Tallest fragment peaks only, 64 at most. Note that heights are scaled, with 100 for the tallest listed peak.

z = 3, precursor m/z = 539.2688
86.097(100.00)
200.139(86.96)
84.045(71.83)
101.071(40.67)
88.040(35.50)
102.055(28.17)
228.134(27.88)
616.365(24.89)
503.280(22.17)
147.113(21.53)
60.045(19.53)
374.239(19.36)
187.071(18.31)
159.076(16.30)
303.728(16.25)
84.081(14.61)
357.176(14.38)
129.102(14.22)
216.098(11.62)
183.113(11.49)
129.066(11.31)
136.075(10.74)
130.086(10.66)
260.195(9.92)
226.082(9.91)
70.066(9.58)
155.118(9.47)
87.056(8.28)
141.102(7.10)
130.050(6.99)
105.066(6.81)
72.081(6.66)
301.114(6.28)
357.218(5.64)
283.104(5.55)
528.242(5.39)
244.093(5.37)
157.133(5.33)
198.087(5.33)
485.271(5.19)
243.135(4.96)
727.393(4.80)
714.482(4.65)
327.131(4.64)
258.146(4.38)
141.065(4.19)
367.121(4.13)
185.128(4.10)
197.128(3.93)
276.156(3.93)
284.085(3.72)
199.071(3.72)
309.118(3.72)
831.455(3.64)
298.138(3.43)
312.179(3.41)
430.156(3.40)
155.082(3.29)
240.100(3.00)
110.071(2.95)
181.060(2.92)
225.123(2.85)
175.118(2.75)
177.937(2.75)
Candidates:
* NIENGEQSQLENLK | confident, 99%
Error: -0.2 ppm; Bond coverage: 9 of 13; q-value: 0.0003; Residues the ladder does not order: N1-I2, N4-G5, E6-Q7, S8-Q9
Marked peaks: y1 147.113, y2 260.195, y3 374.239, y4 503.280, y5 616.365, y7 831.455, b2 228.134, b3 357.176, b5 528.242, y1-H2O 129.102, y1-NH3 130.086, y4-H2O 485.271, y6-NH3 727.393, a1 87.056, a2 200.139, int(GE-CO) 159.076, int(GE) 187.071, int(QS-H2O) 198.087, int(QS) 216.098, int(IE-H2O) 225.123, int(EN-H2O) 226.082, int(IE) 243.135, int(EN) 244.093, int(ENG-H2O) 283.104, int(ENG) 301.114, int(ENGE) 430.156, immonium S 60.045, immonium E-H2O 84.045, immonium K-NH3 84.081, immonium L/I 86.097, immonium Q 101.071, immonium E 102.055

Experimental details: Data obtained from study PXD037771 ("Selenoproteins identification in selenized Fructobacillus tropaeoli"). The sample was prepared from Fructobacillus tropaeoli. The sample: strain: CRL 2034; material: cell-free extract; medium: MRSf; time: 24 h growth; extract: size-exclusion chromatography selenium peak fraction, trypsin digest. The digesting enzyme was trypsin. The measurements used Q Exactive HF as the mass spectrometer and HCD for fragmentation.